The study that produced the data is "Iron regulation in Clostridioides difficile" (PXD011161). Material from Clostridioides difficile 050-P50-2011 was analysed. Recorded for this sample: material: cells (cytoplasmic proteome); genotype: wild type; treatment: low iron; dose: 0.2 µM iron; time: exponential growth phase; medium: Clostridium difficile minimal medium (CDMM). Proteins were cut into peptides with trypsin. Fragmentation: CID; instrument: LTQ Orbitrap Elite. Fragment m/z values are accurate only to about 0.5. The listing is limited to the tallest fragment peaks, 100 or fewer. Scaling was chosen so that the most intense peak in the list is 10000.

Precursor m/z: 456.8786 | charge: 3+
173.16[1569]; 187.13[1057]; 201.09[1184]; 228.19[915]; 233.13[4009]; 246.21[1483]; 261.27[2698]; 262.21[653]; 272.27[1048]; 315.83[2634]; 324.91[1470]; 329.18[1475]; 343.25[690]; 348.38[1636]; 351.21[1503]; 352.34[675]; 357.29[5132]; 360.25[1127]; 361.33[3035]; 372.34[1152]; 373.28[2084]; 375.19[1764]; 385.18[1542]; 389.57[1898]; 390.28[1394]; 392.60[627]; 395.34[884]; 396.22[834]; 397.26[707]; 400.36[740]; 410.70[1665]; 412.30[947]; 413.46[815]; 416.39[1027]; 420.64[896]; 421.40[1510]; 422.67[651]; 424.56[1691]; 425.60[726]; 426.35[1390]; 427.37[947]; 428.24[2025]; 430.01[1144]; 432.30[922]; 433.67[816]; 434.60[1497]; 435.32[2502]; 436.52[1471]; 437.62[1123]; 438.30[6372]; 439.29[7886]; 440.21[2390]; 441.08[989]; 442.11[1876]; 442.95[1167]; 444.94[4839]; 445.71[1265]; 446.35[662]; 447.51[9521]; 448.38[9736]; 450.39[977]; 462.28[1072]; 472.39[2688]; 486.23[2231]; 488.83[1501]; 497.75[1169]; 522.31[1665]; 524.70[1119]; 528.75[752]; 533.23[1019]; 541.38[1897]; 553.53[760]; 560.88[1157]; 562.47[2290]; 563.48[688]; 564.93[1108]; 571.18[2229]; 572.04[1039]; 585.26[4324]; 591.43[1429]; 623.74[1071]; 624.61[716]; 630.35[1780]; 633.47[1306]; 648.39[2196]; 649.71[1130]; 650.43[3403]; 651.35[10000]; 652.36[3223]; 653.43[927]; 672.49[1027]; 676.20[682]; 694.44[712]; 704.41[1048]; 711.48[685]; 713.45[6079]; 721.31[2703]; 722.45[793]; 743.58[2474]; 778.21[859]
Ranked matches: {"NLM(ox)AGFAGESEAR": "99%"}
PTMs: oxidation on M3 | Molecular formula: C56H89N17O21S | Calculated mass: 1367.6140 Da | Intensity explained: 16% | From protein: Rubrerythrin (rbr, Q18A24) | Protein positions: 11-23 | Observed mass: 1367.614 Da | Order not shown by the fragments: N1-A4, G5-F6, E9-E11, A12-R13
Assignments: 246.21 = y2+, 591.43 = y5+, 648.39 = y6+, 324.91 = y6++, 360.25 = y7++, 446.35 = b4+, 650.43 = b6+, 721.31 = b7+, 361.33 = b7++, 553.53 = b11-H2O++, 228.19 = b2+ or y2-H2O+, 357.29 = b3-H2O+ or y3-H2O+, 375.19 = y3+ or b3+, 462.28 = y4+ or y9++, 497.75 = b10++ or y10++, 562.47 = b11++ or y11-H2O++, 722.45 = b7+ M+1